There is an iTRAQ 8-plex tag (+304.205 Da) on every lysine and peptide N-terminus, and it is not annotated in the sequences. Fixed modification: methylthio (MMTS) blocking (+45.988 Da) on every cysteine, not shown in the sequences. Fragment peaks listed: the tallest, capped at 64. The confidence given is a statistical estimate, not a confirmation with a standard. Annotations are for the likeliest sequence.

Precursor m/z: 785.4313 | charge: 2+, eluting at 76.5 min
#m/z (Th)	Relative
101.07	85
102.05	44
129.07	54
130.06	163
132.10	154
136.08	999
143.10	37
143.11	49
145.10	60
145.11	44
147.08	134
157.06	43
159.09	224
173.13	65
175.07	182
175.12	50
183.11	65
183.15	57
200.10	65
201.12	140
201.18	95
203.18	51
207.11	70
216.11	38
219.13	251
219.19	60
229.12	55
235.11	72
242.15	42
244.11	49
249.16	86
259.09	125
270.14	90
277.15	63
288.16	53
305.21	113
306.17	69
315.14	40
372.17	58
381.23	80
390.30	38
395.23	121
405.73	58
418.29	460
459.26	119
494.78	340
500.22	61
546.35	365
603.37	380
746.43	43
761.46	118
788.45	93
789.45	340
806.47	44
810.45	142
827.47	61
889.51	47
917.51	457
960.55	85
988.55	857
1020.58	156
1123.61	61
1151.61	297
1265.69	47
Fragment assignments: 132.10 y1; 219.13 y2; 306.17 y3; 418.29 b1; 546.35 b2; 603.37 b3; 789.45 b4; 917.51 b5; 988.55 b6; 1151.61 b7; 201.12 y2-H2O; 288.16 y3-H2O; 390.30 a1; 761.46 a4; 889.51 a5; 960.55 a6; 1123.61 a7; 147.08 int(SS-CO); 157.06 int(SS-H2O); 175.07 int(SS); 200.10 int(QA); 207.11 int(AY-CO); 216.11 int(GW-CO); 235.11 int(AY); 244.11 int(GW); 249.16 int(YL-CO); 277.15 int(YL); 315.14 int(WQ); 372.17 int(QGW); 500.22 int(QGWQ); 101.07 imm(Q); 136.08 imm(Y); 159.09 imm(W); 305.21 whole tag
Best hit: IQGWQAYLSSL (99%)
Theoretical neutral mass: 1568.8505 Da
Intensity explained: 72%
Bond coverage: 10 of 10
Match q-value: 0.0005
From protein: Uridine 5'-monophosphate synthase (CFC21_050192, A0A9R1G4Z0)
Protein positions: 463-473

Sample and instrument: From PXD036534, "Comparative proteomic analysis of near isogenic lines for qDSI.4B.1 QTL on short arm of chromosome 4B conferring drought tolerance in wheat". The specimen is from Triticum aestivum. Flag leaf protein extracted in SDS buffer, chloroform/methanol precipitated, trypsin digested, reduced/alkylated (TCEP/MMTS), iTRAQ 8-plex labelled and pooled; high-pH C18 fractionation into 12 fractions; nanoLC C18 on Q Exactive HF, data-dependent MS/MS. Sample details: strain: near-isogenic line pair qDSI.4B.1-8; material: flag leaf; time: 7 days after anthesis; fraction: 8. Enzymatic digestion was performed using trypsin. For these measurements the instrument was Q Exactive HF.